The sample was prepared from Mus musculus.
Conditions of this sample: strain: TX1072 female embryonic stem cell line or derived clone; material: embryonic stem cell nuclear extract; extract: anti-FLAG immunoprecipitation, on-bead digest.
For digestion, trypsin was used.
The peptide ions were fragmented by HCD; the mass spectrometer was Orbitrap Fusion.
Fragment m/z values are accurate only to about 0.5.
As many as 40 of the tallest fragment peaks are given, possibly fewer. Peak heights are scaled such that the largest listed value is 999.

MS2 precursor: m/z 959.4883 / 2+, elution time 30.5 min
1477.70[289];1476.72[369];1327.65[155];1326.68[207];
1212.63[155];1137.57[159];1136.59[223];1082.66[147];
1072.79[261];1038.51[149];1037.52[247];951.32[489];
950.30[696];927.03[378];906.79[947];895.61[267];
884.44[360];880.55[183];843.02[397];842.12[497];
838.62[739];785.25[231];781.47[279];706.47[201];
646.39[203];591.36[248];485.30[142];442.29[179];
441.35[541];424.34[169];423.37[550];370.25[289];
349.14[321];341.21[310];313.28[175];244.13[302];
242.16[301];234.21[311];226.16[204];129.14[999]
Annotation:
234.21: y2 +SK
349.14: y3 +D
895.61: y16++
226.16: b2 +KP
341.21: b3 +D
880.55: b8
129.14: y1-H2O
313.28: a3
950.30: precursor-H2O++
Likeliest peptide: KPDQGKILSCNQKEDSK
Certainty: 0.90
Mods: none
Chemical formula: C79H136N24O29S
Share of listed intensity explained: 26%
Bond coverage: 6 of 16
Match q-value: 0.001
From protein: Testis-expressed protein 13C-1 (Tex13c1, D3YU32)
Protein positions: 443-459
Taxon: Mus musculus
Measured neutral mass: 1916.962 Da
Order taken from the database: Q4-L8, S9-E14, S16-K17